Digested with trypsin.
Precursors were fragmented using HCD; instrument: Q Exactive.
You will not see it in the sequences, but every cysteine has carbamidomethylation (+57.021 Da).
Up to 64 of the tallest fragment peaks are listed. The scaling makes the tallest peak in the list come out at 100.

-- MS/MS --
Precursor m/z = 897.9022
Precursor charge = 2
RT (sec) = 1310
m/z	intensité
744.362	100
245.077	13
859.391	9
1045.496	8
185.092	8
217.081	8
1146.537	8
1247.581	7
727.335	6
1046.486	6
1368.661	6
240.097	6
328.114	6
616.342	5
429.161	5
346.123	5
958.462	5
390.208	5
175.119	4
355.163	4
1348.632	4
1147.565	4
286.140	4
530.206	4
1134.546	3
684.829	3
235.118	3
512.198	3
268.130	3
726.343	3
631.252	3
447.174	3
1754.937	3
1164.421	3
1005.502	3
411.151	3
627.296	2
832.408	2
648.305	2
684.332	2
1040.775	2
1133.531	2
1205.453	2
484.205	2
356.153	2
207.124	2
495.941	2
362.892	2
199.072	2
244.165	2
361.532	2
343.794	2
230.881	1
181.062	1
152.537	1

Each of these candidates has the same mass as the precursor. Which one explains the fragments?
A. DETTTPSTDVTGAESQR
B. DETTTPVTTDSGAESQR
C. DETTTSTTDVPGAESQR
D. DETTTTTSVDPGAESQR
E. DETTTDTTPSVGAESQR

D, sequence DETTTTTSVDPGAESQR. Matched ions (b and y): 7 for A, 7 for B, 9 for C, 12 for D and 7 for E.

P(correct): 0.99
Fragment assignments: {"y(7)": 744.362, "b(2)": 245.077, "y(8)": 859.391, "y(10)": 1045.496, "a(2)": 217.081, "y(11)": 1146.537, "y(12)": 1247.581, "y(7)-17": 727.335, "b(3)-18": 328.114, "b(4)-18": 429.161, "b(3)": 346.123, "y(9)": 958.462, "y(3)": 390.208, "y(1)": 175.119, "int. PGAE": 355.163, "y(13)": 1348.632, "b(5)-18": 530.206, "y(7)-18": 726.343, "b(6)-18": 631.252, "b(4)": 447.174}